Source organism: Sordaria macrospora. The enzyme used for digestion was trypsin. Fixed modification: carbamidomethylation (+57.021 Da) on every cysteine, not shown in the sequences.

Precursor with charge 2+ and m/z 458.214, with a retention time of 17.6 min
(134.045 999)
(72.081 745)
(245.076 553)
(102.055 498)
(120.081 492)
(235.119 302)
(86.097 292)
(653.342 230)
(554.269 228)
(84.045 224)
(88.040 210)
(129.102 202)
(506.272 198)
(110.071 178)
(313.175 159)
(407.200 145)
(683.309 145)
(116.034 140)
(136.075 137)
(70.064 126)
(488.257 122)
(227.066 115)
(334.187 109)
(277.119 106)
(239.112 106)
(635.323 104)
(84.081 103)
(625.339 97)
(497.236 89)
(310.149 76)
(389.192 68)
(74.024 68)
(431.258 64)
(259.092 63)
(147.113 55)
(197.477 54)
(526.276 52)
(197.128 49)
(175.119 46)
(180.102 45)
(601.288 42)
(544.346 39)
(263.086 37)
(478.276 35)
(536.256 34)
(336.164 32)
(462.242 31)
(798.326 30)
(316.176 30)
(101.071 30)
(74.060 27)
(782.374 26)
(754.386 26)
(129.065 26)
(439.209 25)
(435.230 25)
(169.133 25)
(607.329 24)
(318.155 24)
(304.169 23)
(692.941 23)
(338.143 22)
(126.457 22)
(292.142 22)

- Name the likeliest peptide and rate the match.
  VPHTAFED
Confidence in the match: 98%

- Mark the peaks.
  70.064 -> P immonium, 72.081 -> V immonium, 74.060 -> T immonium, 84.045 -> E-18 immonium, 88.040 -> D immonium, 102.055 -> E immonium, 110.071 -> H immonium, 116.034 -> y1-18, 120.081 -> F immonium, 134.045 -> y1, 169.133 -> a2, 197.128 -> b2, 235.119 -> internal-PH, 239.112 -> internal-HT, 245.076 -> y2-18, 263.086 -> y2, 277.119 -> internal-FE, 292.142 -> internal-HTA-18, 310.149 -> internal-HTA, 316.176 -> b3-18, 318.155 -> internal-PHT-18, 334.187 -> b3, 336.164 -> internal-PHT, 407.200 -> internal-PHTA, 435.230 -> b4, 478.276 -> a5, 488.257 -> b5-18, 506.272 -> b5, 554.269 -> internal-PHTAF, 625.339 -> a6, 635.323 -> b6-18, 653.342 -> b6, 683.309 -> internal-PHTAFE, 754.386 -> a7, 782.374 -> b7

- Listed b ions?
  b2, b3, b4, b5, b6 and b7.

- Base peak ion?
  The signal at m/z 134.045 is annotated y1: the last residue (D), charge 1+.

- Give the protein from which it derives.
  7alpha-cephem-methoxylase P8 chain (SMACR_02342, A0A8S8ZXA4), residues 275 to 282.